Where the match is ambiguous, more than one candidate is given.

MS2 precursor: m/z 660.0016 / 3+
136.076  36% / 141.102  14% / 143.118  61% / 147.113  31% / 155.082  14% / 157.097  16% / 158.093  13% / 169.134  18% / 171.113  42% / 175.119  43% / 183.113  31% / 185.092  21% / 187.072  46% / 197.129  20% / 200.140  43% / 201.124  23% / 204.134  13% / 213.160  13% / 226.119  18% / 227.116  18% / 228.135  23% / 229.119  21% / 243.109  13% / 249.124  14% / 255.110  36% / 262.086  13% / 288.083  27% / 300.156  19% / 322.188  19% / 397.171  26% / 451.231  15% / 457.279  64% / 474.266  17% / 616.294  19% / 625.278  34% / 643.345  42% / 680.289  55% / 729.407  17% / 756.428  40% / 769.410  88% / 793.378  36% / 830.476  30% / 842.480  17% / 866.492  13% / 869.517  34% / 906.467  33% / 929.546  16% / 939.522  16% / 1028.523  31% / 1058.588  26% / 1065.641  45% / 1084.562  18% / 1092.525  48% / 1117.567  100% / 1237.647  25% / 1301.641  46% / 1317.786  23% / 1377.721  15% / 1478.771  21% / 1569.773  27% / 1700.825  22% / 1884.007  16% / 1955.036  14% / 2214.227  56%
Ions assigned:
147.113  y1
769.410  y7
906.467  y8
1117.567  y10
1377.721  y12
1478.771  y13
229.119  b2
201.124  a2
Proposed sequence: IN(deam)GDVTFLPNHPPEEAVK, probability 80%; or another sequence or form, probability 20%
Measured neutral mass: 1976.983 Da

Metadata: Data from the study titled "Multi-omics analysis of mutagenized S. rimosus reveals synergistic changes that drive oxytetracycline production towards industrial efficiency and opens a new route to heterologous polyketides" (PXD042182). Taxon: Streptomyces rimosus subsp. rimosus. Proteins were cut into peptides with trypsin. Instrument: Q Exactive HF. Charge deconvolution was applied to those fragments whose charge was readable.